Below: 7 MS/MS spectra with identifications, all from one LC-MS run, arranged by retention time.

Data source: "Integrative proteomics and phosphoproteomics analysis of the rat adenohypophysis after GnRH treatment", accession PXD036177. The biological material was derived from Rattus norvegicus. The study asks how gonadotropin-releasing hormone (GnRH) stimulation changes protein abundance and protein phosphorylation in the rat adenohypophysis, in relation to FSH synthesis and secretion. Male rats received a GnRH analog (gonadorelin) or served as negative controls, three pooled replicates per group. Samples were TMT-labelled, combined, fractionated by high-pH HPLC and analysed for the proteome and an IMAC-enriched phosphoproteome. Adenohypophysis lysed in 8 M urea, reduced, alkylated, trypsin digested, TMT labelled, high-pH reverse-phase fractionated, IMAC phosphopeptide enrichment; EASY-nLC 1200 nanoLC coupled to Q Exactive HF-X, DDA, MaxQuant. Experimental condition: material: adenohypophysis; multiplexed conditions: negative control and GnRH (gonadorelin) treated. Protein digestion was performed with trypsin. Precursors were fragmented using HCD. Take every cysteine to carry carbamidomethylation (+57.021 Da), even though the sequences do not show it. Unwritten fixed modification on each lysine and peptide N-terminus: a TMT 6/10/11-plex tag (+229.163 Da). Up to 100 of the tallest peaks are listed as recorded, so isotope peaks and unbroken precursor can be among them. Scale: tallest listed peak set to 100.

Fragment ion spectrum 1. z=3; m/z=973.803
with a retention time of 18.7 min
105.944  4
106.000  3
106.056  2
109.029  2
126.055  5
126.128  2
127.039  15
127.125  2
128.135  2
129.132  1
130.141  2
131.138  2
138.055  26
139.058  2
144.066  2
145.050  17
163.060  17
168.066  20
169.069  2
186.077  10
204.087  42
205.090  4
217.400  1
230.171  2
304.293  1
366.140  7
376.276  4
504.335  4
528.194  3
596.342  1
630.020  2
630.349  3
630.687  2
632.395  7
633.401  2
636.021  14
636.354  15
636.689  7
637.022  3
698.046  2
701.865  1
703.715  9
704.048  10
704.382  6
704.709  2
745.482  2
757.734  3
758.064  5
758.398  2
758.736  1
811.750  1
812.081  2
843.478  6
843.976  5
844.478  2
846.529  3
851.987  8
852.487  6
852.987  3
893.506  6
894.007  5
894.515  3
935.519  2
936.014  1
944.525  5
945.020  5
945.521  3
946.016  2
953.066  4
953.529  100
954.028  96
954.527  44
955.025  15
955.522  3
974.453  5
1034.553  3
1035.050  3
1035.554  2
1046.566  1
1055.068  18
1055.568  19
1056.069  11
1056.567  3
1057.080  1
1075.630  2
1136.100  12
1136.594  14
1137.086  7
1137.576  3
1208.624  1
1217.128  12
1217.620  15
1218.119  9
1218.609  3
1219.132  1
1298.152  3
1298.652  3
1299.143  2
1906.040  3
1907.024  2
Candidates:
  FN[+1216.4229]HTQTIQQK, good, 90%
What each peak is: 126.13 tag reporter, 127.13 tag reporter, 128.14 tag reporter, 129.13 tag reporter, 130.14 tag reporter, 131.14 tag reporter, 138.06 ox HexNAc fragment, 139.06 ox HexNAc fragment 13C, 144.07 ox HexNAc fragment, 168.07 ox HexNAc-2H2O, 169.07 ox HexNAc-2H2O 13C, 186.08 ox HexNAc-H2O, 204.09 ox HexNAc, 205.09 ox HexNAc 13C, 230.17 whole tag, 366.14 ox HexHexNAc, 376.28 y1, 504.34 y2, 528.19 ox Hex2HexNAc, 632.40 y3, 633.40 y3 13C, 636.02 Y1 3+, 636.35 Y1 3+ 13C, 636.69 Y1 3+ 13C2, 637.02 Y1 3+ 13C3, 703.72 Y2 3+, 704.05 Y2 3+ 13C, 704.38 Y2 3+ 13C2, 745.48 y4, 757.73 Y3 3+, 758.06 Y3 3+ 13C, 758.40 Y3 3+ 13C2, 758.74 Y3 3+ 13C3, 811.75 Y4 3+, 812.08 Y4 3+ 13C, 846.53 y5, 851.99 Y0 2+, 852.49 Y0 2+ 13C, 852.99 Y0 2+ 13C2, 953.53 Y1 2+, 954.03 Y1 2+ 13C, 954.53 Y1 2+ 13C2, 955.03 Y1 2+ 13C3, 1055.07 Y2 2+, 1055.57 Y2 2+ 13C, 1056.07 Y2 2+ 13C2, 1056.57 Y2 2+ 13C3, 1075.63 y7, 1136.10 Y3 2+, 1136.59 Y3 2+ 13C, 1137.09 Y3 2+ 13C2, 1217.13 Y4 2+, 1217.62 Y4 2+ 13C, 1218.12 Y4 2+ 13C2, 1298.15 Y5 2+, 1298.65 Y5 2+ 13C, 1299.14 Y5 2+ 13C2, 1906.04 Y1

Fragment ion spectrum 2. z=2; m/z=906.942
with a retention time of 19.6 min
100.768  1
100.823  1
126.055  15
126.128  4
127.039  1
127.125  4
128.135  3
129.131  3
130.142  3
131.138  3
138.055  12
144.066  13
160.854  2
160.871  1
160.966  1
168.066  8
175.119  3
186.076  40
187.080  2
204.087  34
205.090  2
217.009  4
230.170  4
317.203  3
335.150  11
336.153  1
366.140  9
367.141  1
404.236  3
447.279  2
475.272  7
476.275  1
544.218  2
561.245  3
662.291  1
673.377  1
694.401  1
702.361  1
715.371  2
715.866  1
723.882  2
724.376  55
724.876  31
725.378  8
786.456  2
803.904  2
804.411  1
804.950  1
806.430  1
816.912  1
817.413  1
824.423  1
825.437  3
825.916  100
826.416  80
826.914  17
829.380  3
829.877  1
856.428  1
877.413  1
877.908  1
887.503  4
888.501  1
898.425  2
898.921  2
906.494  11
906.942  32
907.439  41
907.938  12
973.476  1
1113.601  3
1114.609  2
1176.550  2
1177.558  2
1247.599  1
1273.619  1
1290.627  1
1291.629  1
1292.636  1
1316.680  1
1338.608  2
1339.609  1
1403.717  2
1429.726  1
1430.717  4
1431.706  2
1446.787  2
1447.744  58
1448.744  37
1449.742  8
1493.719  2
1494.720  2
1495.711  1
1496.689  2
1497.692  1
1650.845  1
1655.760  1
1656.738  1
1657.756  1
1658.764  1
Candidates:
  SSAPTITPECR + O-linked sugar of composition HexNAc1Hex1 (+365.132 Da) (site open), good, 90%
What each peak is: 126.13 tag reporter, 127.13 tag reporter, 128.14 tag reporter, 129.13 tag reporter, 130.14 tag reporter, 131.14 tag reporter, 138.06 ox HexNAc fragment, 144.07 ox HexNAc fragment, 168.07 ox HexNAc-2H2O, 175.12 y1, 186.08 ox HexNAc-H2O, 187.08 ox HexNAc-H2O 13C, 204.09 ox HexNAc, 205.09 ox HexNAc 13C, 230.17 whole tag, 317.20 b1, 335.15 y2, 336.15 y2 13C, 366.14 ox HexHexNAc, 367.14 ox HexHexNAc 13C, 404.24 b2, 447.28 a3, 475.27 b3, 476.28 b3 13C, 544.22 y4-NH3, 561.25 y4, 662.29 y5, 673.38 b5, 724.38 Y0 2+, 724.88 Y0 2+ 13C, 725.38 Y0 2+ 13C2, 786.46 b6, 825.92 Y1 2+, 826.42 Y1 2+ 13C, 826.91 Y1 2+ 13C2, 887.50 b7, 888.50 b7 13C, 906.94 parent 2+, 907.44 parent 2+ 13C, 907.94 parent 2+ 13C2, 973.48 y8, 1113.60 b9, 1114.61 b9 13C, 1447.74 Y0, 1448.74 Y0 13C, 1449.74 Y0 13C2

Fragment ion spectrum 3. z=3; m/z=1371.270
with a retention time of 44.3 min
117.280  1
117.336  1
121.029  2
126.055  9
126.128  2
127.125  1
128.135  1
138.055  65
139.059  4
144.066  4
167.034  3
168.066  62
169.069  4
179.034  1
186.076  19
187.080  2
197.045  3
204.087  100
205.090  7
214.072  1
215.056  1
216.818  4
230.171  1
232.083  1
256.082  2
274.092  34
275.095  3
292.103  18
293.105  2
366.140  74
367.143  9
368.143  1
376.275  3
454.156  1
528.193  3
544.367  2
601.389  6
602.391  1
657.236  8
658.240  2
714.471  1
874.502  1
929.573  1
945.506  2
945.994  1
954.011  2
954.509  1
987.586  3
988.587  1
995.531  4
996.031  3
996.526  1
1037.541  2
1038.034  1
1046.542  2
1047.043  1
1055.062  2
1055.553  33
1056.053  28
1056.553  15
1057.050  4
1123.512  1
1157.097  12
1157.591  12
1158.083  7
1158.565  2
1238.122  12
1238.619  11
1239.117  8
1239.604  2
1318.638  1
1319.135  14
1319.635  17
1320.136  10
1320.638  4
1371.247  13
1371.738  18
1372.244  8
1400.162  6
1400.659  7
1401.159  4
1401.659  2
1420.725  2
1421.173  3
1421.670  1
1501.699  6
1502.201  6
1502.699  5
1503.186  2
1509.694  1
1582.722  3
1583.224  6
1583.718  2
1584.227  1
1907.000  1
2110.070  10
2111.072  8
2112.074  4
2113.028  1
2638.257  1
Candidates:
  N[+2204.7724]STLCDLCIGPAK, good, 90%
What each peak is: 126.13 tag reporter, 127.13 tag reporter, 128.14 tag reporter, 138.06 ox HexNAc fragment, 139.06 ox HexNAc fragment 13C, 144.07 ox HexNAc fragment, 168.07 ox HexNAc-2H2O, 169.07 ox HexNAc-2H2O 13C, 186.08 ox HexNAc-H2O, 187.08 ox HexNAc-H2O 13C, 204.09 ox HexNAc, 205.09 ox HexNAc 13C, 230.17 whole tag, 274.09 ox NeuAc-H2O, 275.10 ox NeuAc-H2O 13C, 292.10 ox NeuAc, 293.11 ox NeuAc 13C, 366.14 ox HexHexNAc, 367.14 ox HexHexNAc 13C, 368.14 ox HexHexNAc 13C2, 376.28 y1, 528.19 ox Hex2HexNAc, 544.37 y3, 601.39 y4, 602.39 y4 13C, 657.24 ox HexHexNAcNeuAc, 658.24 ox HexHexNAcNeuAc 13C, 714.47 y5, 874.50 y6, 954.01 Y0 2+, 954.51 Y0 2+ 13C, 987.59 y7, 988.59 y7 13C, 1055.55 Y1 2+, 1056.05 Y1 2+ 13C, 1056.55 Y1 2+ 13C2, 1057.05 Y1 2+ 13C3, 1157.10 Y2 2+, 1157.59 Y2 2+ 13C, 1158.08 Y2 2+ 13C2, 1238.12 Y3 2+, 1238.62 Y3 2+ 13C, 1239.12 Y3 2+ 13C2, 1319.14 Y4 2+, 1319.64 Y4 2+ 13C, 1320.14 Y4 2+ 13C2, 1320.64 Y4 2+ 13C3, 1400.16 Y5 2+, 1400.66 Y5 2+ 13C, 1401.16 Y5 2+ 13C2, 1401.66 Y5 2+ 13C3, 1907.00 Y0

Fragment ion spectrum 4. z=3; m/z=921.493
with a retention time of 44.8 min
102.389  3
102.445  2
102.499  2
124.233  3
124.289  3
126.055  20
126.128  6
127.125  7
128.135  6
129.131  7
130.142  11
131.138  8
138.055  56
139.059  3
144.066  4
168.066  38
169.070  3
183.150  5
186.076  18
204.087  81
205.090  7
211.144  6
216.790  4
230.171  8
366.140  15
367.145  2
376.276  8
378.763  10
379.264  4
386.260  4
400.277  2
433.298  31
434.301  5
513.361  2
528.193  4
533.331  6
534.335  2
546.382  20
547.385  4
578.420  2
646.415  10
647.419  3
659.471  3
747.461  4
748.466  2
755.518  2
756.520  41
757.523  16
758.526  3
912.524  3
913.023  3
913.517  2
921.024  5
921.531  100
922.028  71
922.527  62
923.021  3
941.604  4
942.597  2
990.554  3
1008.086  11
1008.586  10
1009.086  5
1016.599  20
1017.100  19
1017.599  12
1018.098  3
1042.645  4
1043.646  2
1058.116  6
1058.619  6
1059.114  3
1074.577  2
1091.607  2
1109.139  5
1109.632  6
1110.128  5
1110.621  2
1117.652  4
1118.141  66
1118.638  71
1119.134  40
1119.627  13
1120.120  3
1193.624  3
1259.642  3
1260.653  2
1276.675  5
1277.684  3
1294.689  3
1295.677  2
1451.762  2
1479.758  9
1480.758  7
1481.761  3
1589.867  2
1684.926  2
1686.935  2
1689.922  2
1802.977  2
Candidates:
  GVFITN[+730.2644]ETGQPLIGK, good, 90%
What each peak is: 126.13 tag reporter, 127.13 tag reporter, 128.14 tag reporter, 129.13 tag reporter, 130.14 tag reporter, 131.14 tag reporter, 138.06 ox HexNAc fragment, 139.06 ox HexNAc fragment 13C, 144.07 ox HexNAc fragment, 168.07 ox HexNAc-2H2O, 169.07 ox HexNAc-2H2O 13C, 183.15 internal PL-CO, 186.08 ox HexNAc-H2O, 204.09 ox HexNAc, 205.09 ox HexNAc 13C, 211.14 internal PL, 230.17 whole tag, 366.14 ox HexHexNAc, 367.15 ox HexHexNAc 13C, 376.28 y1, 378.76 y5 2+, 379.26 y5 2+ 13C, 386.26 b2, 433.30 y2, 434.30 y2 13C, 528.19 ox Hex2HexNAc, 533.33 b3, 534.34 b3 13C, 546.38 y3, 547.39 y3 13C, 646.42 b4, 647.42 b4 13C, 659.47 y4, 747.46 b5, 748.47 b5 13C, 756.52 y5, 757.52 y5 13C, 758.53 y5 13C2, 941.60 y7, 990.55 b7, 1016.60 Y0 2+, 1017.10 Y0 2+ 13C, 1017.60 Y0 2+ 13C2, 1018.10 Y0 2+ 13C3, 1042.65 y8, 1043.65 y8 13C, 1074.58 b8-NH3, 1091.61 b8, 1118.14 Y1 2+, 1118.64 Y1 2+ 13C, 1119.13 Y1 2+ 13C2, 1119.63 Y1 2+ 13C3, 1259.64 b10-NH3, 1260.65 b10-NH3 13C, 1276.68 b10, 1277.68 b10 13C

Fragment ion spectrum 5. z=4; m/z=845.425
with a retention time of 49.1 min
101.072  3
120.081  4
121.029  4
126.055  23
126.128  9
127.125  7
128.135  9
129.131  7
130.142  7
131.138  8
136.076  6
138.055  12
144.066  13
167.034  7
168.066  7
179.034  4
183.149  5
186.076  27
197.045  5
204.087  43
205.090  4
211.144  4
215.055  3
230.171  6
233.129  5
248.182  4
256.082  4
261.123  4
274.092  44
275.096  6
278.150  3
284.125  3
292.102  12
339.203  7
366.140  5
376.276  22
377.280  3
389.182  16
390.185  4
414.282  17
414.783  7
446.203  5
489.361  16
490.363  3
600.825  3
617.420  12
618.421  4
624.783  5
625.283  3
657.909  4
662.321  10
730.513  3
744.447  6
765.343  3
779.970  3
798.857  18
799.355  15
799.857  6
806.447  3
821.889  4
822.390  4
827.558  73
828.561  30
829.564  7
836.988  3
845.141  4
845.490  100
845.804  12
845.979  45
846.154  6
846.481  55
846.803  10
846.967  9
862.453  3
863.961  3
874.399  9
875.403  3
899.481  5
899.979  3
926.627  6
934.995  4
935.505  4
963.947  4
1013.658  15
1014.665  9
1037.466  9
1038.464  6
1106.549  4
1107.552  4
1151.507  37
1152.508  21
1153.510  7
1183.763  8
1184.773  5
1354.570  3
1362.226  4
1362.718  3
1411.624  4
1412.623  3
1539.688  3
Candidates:
  EESSPDYNPYQGISVPLQLK with O-linked sugar of composition HexNAc1Hex1NeuAc1 (+656.228 Da); the site is not settled, good, 90%
What each peak is: 101.07 immonium Q, 126.13 tag reporter, 127.13 tag reporter, 128.14 tag reporter, 129.13 tag reporter, 130.14 tag reporter, 131.14 tag reporter, 136.08 immonium Y, 138.06 ox HexNAc fragment, 144.07 ox HexNAc fragment, 168.07 ox HexNAc-2H2O, 183.15 internal PL-CO, 186.08 ox HexNAc-H2O, 204.09 ox HexNAc, 205.09 ox HexNAc 13C, 211.14 internal PL, 230.17 whole tag, 233.13 internal PY-CO, 261.12 internal PY, 274.09 ox NeuAc-H2O, 275.10 ox NeuAc-H2O 13C, 292.10 ox NeuAc, 339.20 internal PLQ, 366.14 ox HexHexNAc, 376.28 y1, 377.28 y1 13C, 389.18 internal PYQ, 390.19 internal PYQ 13C, 414.28 y5 2+, 414.78 y5 2+ 13C, 446.20 internal PYQG, 489.36 y2, 490.36 y2 13C, 617.42 y3, 618.42 y3 13C, 662.32 b4, 827.56 y5, 828.56 y5 13C, 829.56 y5 13C2, 874.40 b6, 875.40 b6 13C, 926.63 y6, 1013.66 y7, 1014.67 y7 13C, 1037.47 b7, 1038.46 b7 13C, 1151.51 b8, 1152.51 b8 13C, 1153.51 b8 13C2, 1183.76 y9, 1184.77 y9 13C, 1411.62 b10, 1412.62 b10 13C, 1539.69 b11

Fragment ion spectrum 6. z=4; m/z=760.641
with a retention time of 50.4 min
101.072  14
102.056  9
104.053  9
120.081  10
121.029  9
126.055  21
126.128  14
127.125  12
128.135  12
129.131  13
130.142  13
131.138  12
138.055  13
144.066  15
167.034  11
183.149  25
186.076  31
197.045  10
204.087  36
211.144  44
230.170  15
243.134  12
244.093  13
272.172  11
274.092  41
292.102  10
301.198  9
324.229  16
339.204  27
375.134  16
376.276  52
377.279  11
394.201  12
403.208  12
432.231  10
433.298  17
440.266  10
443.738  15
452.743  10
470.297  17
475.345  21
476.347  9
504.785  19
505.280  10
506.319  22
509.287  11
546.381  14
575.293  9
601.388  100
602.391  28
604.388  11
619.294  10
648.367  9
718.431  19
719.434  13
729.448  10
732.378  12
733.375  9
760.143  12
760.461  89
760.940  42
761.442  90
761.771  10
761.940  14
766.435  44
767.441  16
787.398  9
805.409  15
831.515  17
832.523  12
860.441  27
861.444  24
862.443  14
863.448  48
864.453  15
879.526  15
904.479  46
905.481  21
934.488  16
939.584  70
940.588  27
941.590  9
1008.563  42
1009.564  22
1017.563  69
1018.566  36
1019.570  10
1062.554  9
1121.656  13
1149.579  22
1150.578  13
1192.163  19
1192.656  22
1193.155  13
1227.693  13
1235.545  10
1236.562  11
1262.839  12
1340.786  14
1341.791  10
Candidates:
  YLPYLELLSQAPTANAHPR plus O-linked sugar of composition HexNAc1Hex1NeuAc1 (+656.228 Da), site not determined, good, 90%
What each peak is: 101.07 immonium Q, 102.06 immonium E, 126.13 tag reporter, 127.13 tag reporter, 128.14 tag reporter, 129.13 tag reporter, 130.14 tag reporter, 131.14 tag reporter, 138.06 ox HexNAc fragment, 144.07 ox HexNAc fragment, 186.08 ox HexNAc-H2O, 204.09 ox HexNAc, 230.17 whole tag, 272.17 y2, 274.09 ox NeuAc-H2O, 292.10 ox NeuAc, 432.23 y8 2+, 506.32 b2, 575.29 y11 2+, 766.44 b4, 767.44 b4 13C, 863.45 y8, 864.45 y8 13C, 879.53 b5, 934.49 y9, 1008.56 b6, 1009.56 b6 13C, 1062.55 y10, 1121.66 b7, 1149.58 y11, 1150.58 y11 13C, 1192.16 Y0 2+, 1192.66 Y0 2+ 13C, 1193.16 Y0 2+ 13C2

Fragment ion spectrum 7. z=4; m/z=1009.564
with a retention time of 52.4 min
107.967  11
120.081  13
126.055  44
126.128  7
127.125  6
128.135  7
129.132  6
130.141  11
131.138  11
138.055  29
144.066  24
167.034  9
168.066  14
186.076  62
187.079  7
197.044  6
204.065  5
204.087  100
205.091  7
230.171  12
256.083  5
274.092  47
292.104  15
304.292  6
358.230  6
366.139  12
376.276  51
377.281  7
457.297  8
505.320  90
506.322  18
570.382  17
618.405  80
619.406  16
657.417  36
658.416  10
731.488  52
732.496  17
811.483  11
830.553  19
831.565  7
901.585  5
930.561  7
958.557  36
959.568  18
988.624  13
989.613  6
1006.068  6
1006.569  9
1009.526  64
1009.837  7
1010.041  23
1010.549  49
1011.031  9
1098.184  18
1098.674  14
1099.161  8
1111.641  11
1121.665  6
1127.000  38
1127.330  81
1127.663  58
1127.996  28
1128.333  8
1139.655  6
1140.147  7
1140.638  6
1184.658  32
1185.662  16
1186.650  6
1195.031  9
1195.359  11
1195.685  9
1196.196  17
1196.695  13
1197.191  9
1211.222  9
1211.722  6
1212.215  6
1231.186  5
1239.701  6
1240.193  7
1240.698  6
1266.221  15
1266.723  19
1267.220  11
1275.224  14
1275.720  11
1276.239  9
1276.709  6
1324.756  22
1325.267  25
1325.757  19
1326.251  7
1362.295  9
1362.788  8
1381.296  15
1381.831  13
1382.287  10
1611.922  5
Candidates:
  QVLSPGFPEPPKTSSPLGISAVLLEK, carrying O-linked sugar of composition HexNAc1Hex1NeuAc1 (+656.228 Da) at an undetermined site, good, 90%
What each peak is: 120.08 immonium F, 126.13 tag reporter, 127.13 tag reporter, 128.14 tag reporter, 129.13 tag reporter, 130.14 tag reporter, 131.14 tag reporter, 138.06 ox HexNAc fragment, 144.07 ox HexNAc fragment, 168.07 ox HexNAc-2H2O, 186.08 ox HexNAc-H2O, 187.08 ox HexNAc-H2O 13C, 204.09 ox HexNAc, 205.09 ox HexNAc 13C, 230.17 whole tag, 274.09 ox NeuAc-H2O, 292.10 ox NeuAc, 358.23 b1, 366.14 ox HexHexNAc, 376.28 y1, 377.28 y1 13C, 457.30 b2, 505.32 y2, 506.32 y2 13C, 570.38 b3, 618.41 y3, 619.41 y3 13C, 657.42 b4, 658.42 b4 13C, 731.49 y4, 732.50 y4 13C, 811.48 b6, 830.55 y5, 901.59 y6, 930.56 a7, 958.56 b7, 959.57 b7 13C, 988.62 y7, 1006.07 b15 2+, 1006.57 b15 2+ 13C, 1098.18 y17 2+, 1127.00 Y0 3+, 1127.33 Y0 3+ 13C, 1127.66 Y0 3+ 13C2, 1128.00 Y0 3+ 13C3, 1139.66 b18 2+, 1140.15 b18 2+ 13C, 1184.66 b9, 1185.66 b9 13C, 1196.20 b19 2+, 1196.70 b19 2+ 13C, 1197.19 b19 2+ 13C2, 1211.22 y19 2+, 1211.72 y19 2+ 13C, 1212.22 y19 2+ 13C2, 1231.19 b20-NH3 2+, 1239.70 b20 2+, 1240.19 b20 2+ 13C, 1240.70 b20 2+ 13C2, 1266.22 b21-H2O 2+, 1266.72 b21-H2O 2+ 13C, 1267.22 b21-H2O 2+ 13C2, 1275.22 b21 2+, 1275.72 b21 2+ 13C, 1324.76 b22 2+, 1325.27 b22 2+ 13C, 1325.76 b22 2+ 13C2, 1326.25 b22 2+ 13C3, 1381.30 b23 2+